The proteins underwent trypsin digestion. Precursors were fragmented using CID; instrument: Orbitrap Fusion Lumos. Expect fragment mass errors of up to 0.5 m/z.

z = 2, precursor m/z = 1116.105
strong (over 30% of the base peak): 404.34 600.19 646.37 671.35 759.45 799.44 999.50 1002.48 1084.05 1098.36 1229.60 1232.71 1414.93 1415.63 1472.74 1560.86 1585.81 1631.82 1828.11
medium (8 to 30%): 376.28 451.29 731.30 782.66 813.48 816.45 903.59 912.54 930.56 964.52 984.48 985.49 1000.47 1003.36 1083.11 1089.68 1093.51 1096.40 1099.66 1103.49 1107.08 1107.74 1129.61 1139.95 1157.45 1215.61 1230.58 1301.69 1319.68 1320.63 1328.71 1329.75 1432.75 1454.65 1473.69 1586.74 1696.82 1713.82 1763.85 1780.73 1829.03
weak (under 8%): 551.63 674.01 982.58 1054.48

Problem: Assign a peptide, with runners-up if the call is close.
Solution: (tmtpro)-VNQIGSVTESLQAC(mmts)K(tmtpro)
Confidence: 0.95
Next best: (tmtpro)-VNQIGSVTESIQAC(mmts)K(tmtpro) (0.05)

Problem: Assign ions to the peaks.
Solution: [(376.28, "a1"), (404.34, "b1"), (451.29, "y1"), (600.19, "y2"), (646.37, "b3"), (671.35, "y3"), (759.45, "b4"), (799.44, "y4"), (816.45, "b5"), (903.59, "b6"), (912.54, "y5"), (982.58, "y6-NH3"), (984.48, "b7-H2O"), (985.49, "b7-H2O iso1"), (999.50, "y6"), (1000.47, "y6 iso1"), (1002.48, "b7"), (1003.36, "b7 iso1"), (1103.49, "b8"), (1107.08, "precursor-H2O²⁺"), (1215.61, "b9-NH3"), (1229.60, "y8"), (1230.58, "y8 iso1"), (1232.71, "b9"), (1301.69, "b10-H2O"), (1319.68, "b10"), (1320.63, "b10 iso1"), (1328.71, "y9"), (1329.75, "y9 iso1"), (1415.63, "y10"), (1432.75, "b11"), (1454.65, "y11-H2O"), (1472.74, "y11"), (1473.69, "y11 iso1"), (1560.86, "b12"), (1585.81, "y12"), (1586.74, "y12 iso1"), (1631.82, "b13"), (1696.82, "y13-NH3"), (1713.82, "y13"), (1763.85, "b14-NH3"), (1780.73, "b14"), (1828.11, "y14"), (1829.03, "y14 iso1")]

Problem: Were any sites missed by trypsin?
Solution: No, none.

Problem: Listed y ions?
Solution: y1, y2, y3, y4, y5, y6, y8, y9, y10, y11, y12, y13 and y14.